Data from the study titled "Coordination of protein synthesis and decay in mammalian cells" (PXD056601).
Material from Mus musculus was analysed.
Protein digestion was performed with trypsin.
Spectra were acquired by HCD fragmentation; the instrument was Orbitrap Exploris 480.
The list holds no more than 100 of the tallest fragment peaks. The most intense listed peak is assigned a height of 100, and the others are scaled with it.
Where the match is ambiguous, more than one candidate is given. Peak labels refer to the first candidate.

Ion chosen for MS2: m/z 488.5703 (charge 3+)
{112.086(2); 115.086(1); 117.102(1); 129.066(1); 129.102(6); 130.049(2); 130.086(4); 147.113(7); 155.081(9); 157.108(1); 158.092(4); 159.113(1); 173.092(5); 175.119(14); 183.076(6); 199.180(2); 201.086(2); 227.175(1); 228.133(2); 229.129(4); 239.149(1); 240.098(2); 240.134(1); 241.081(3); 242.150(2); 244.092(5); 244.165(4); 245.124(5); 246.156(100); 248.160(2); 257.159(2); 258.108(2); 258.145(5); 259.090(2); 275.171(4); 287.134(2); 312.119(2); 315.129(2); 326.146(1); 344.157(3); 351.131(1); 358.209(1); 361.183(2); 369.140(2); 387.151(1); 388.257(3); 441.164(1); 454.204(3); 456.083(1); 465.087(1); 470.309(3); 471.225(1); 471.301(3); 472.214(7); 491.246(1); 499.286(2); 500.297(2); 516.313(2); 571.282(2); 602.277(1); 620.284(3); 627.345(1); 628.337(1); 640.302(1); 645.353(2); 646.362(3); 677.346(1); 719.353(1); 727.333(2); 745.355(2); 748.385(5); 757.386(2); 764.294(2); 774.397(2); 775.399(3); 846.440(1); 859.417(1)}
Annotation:
m/z 147.113: y1
m/z 248.160: y2
m/z 491.246: y4
m/z 620.284: y5
m/z 719.353: y6
m/z 571.282: b5
m/z 129.102: y1-18
m/z 130.086: y1-17
m/z 602.277: y5-18
m/z 239.149: b2-17
m/z 640.302: b6-18
m/z 727.333: b7-18
m/z 112.086: Imm-R-17
Matches:
1) VREGESSVENETK 90%
Mods: none
Elemental formula: C58H98N18O26
Precursor error: -0.6 ppm
Explained intensity: 11%
Bond coverage: 6 of 12
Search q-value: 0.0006
Taxon: Mus musculus
Neutral mass: 1462.689 Da